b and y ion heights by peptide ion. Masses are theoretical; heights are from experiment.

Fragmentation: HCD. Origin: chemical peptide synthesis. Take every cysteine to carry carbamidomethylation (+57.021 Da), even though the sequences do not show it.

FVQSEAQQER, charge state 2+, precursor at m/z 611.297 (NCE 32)
1074.517 [6](y9) 975.449 [83](y8) 847.390 [100](y7) 760.358 [27](y6) 631.316 [52](y5)
560.279 [20](y4) 488.228 [8](y8^2) 462.235 [3](b4) 432.220 [21](y3) 375.203 [14](b3)
304.162 [9](y2) 247.144 [31](b2) 175.119 [22](y1)

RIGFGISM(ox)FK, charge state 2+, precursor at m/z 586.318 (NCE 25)
1025.524 [69](b9) 1015.528 [14](y9) 902.444 [8](y8) 878.455 [89](b8) 731.420 [32](b7)
698.354 [9](y6) 644.388 [83](b6) 641.333 [4](y5) 531.304 [11](b5) 528.249 [46](y4)
513.266 [8](b9^2) 474.282 [9](b4) 441.217 [18](y3) 439.731 [6](b8^2) 366.214 [8](b7^2)
327.214 [5](b3) 322.698 [3](b6^2) 294.181 [100](y2) 270.192 [7](b2) 147.113 [94](y1)

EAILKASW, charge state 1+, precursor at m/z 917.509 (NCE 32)
713.419 [25](b7) 626.387 [61](b6) 604.345 [24](y5) 555.350 [11](b5) 491.261 [36](y4)
427.255 [19](b4) 314.171 [100](b3) 201.087 [53](b2)

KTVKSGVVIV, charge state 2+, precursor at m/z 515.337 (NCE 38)
912.588 [7](b9) 901.572 [2](y9) 799.504 [100](b8) 700.435 [59](b7) 601.367 [8](b6)
544.345 [12](b5) 457.313 [28](b4) 456.797 [1](b9^2) 400.255 [7](b8^2) 350.721 [7](b7^2)
329.218 [18](b3) 231.170 [48](y2) 230.150 [6](b2) 118.086 [24](y1)

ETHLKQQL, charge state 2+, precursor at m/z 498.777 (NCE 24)
766.457 [12](y6) 737.394 [8](b6) 629.398 [25](y5) 609.336 [4](b5) 516.314 [29](y4)
434.256 [33](y7^2) 433.230 [42](b7^2) 388.219 [4](y3) 383.732 [100](y6^2) 368.156 [17](b3)
260.160 [8](y2) 231.098 [4](b2)

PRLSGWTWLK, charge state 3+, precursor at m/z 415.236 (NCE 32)
984.505 [3](b8) 877.457 [1](y7) 798.426 [7](b7) 790.425 [4](y6) 733.403 [6](y5)
697.378 [22](b6) 573.825 [3](y9^2) 547.324 [61](y4) 511.299 [100](b5) 454.277 [15](b4)
446.276 [34](y3) 399.716 [3](b7^2) 367.245 [6](b3) 349.193 [10](b6^2) 274.166 [5](y4^2)
260.197 [63](y2) 256.153 [3](b5^2) 254.161 [37](b2) 227.642 [4](b4^2) 184.126 [2](b3^2)
147.113 [49](y1) 127.584 [1](b2^2)

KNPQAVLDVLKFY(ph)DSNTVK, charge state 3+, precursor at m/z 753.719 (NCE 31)
1508.703 [4](y12) 1393.676 [3](y11) 1294.608 [10](y10) 1181.524 [14](y9) 1078.625 [8](b10)
1066.027 [21](y18^2) 1053.429 [30](y8) 1009.006 [100](y17^2) 965.541 [8](b9) 906.360 [9](y7)
896.450 [24](y15^2) 866.473 [10](b8) 860.932 [10](y14^2) 856.426 [7](b14^2) 811.397 [12](y13^2)
754.855 [3](y12^2) 697.342 [15](y11^2) 647.808 [3](y10^2) 591.266 [18](y9^2) 548.304 [11](y5)
347.229 [3](y3) 246.181 [7](y2) 243.145 [15](b2) 147.113 [12](y1)

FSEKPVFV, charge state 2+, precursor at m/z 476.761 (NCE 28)
835.435 [54](b7) 805.445 [59](y7) 718.413 [31](y6) 688.366 [100](b6) 589.298 [4](b5)
492.245 [13](b4) 461.276 [46](y4) 418.221 [5](b7^2) 364.150 [6](b3) 344.687 [3](b6^2)
265.155 [61](y2) 235.108 [26](b2) 118.086 [61](y1)

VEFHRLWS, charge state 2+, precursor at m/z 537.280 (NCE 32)
974.484 [34](y7) 845.442 [100](y6) 782.431 [16](b6) 698.373 [57](y5) 669.347 [17](b5)
561.314 [30](y4) 487.746 [10](y7^2) 423.224 [54](y6^2) 391.719 [10](b6^2) 349.690 [32](y5^2)
335.177 [9](b5^2) 292.129 [9](y2) 229.118 [62](b2)

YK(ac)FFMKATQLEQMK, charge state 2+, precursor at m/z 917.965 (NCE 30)
1501.754 [45](y12) 1429.718 [11](b11) 1354.686 [42](y11) 1300.676 [5](b10) 1207.617 [38](y10)
1187.592 [6](b9) 1076.577 [43](y9) 1059.533 [12](b8) 958.486 [16](b7) 948.482 [49](y8)
877.445 [23](y7) 836.433 [24](y13^2) 779.392 [4](b12^2) 776.397 [6](y6) 759.353 [6](b5)
751.381 [34](y12^2) 715.363 [10](b11^2) 648.339 [14](y5) 628.313 [18](b4) 594.299 [4](b9^2)
535.254 [18](y4) 481.245 [63](b3) 406.212 [14](y3) 334.176 [100](b2) 278.153 [26](y2)
147.113 [14](y1)